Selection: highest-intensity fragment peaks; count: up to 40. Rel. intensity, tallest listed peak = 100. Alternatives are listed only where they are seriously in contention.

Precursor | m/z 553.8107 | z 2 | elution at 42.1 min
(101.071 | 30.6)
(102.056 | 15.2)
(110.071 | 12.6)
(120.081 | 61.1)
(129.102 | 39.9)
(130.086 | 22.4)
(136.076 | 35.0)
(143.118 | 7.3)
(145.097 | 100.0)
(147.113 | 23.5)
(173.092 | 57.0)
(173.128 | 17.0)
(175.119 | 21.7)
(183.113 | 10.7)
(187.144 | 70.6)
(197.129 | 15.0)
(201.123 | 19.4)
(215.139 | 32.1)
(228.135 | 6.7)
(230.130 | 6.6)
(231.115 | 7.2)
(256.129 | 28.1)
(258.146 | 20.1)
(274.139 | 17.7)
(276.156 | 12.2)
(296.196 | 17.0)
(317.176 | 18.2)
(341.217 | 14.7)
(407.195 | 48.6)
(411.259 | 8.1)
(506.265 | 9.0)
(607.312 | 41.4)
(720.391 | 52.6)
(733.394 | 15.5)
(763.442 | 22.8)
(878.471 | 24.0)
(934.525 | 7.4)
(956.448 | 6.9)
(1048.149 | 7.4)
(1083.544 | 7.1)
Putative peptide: TATIITVMEK
Reliability: confident
Modifications: none | Chemical formula: C48H87N11O16S | Calculated monoisotopic mass: 1105.6053 Da | Cleavages seen: 8 of 9 | Protein match: Amino acid ABC transporter amino acid-binding protein (TPE_0549, S5ZSH8) | Location: 140-149 | Residues whose order the peaks leave open: T1-A2
Fragment assignments:
  147.113 y1
  276.156 y2
  407.195 y3
  506.265 y4
  607.312 y5
  720.391 y6
  934.525 y8
  173.092 b2
  274.139 b3
  129.102 y1-18
  130.086 y1-17
  258.146 y2-18
  256.129 b3-18
  145.097 a2
  173.128 TV-28 internal
  183.113 TV-18 internal
  187.144 TI-28 internal
  197.129 TI-18 internal
  201.123 TV internal
  215.139 TI internal
  231.115 VM internal
  102.056 imm E

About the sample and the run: Recorded for this sample: organism: Treponema pedis; material: cell pellet. Cleaved with trypsin. Mass spectrometer: Q Exactive.